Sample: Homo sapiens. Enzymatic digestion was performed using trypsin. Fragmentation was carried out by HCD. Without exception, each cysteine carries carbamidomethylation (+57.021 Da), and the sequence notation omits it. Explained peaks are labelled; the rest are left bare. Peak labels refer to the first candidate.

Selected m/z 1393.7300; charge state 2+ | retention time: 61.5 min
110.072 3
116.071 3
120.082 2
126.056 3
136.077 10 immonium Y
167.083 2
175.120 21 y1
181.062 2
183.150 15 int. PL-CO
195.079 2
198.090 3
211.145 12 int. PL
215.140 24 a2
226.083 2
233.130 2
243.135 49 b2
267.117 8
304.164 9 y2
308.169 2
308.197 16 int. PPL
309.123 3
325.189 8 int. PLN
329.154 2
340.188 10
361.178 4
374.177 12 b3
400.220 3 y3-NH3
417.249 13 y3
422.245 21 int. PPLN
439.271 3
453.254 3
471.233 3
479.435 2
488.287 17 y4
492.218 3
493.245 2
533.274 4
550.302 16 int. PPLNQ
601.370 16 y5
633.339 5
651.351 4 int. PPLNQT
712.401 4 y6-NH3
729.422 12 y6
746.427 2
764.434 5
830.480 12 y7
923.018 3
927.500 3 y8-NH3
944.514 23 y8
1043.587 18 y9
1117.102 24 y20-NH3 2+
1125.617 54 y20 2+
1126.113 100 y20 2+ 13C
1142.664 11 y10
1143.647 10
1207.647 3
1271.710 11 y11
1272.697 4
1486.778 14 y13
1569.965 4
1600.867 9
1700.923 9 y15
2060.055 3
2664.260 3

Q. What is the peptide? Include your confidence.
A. LEMYPPLNQTLSQEVVNTQLALER
Confidence: 99%
Lower-ranked matches: n/a

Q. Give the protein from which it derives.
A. Centrosomal protein of 76 kDa (CEP76, Q8TAP6), residues 250 to 273.

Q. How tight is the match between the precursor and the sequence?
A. With a calculated m/z of 1393.7233, the error comes to +4.8 ppm.

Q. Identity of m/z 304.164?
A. m/z: 304.164 | Ion: y2 | Description: the last 2 residues (ER), charge 1+

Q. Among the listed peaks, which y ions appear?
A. y1, y2, y3, y4, y5, y6, y7, y8, y9, y10, y11, y13, y15 and y20.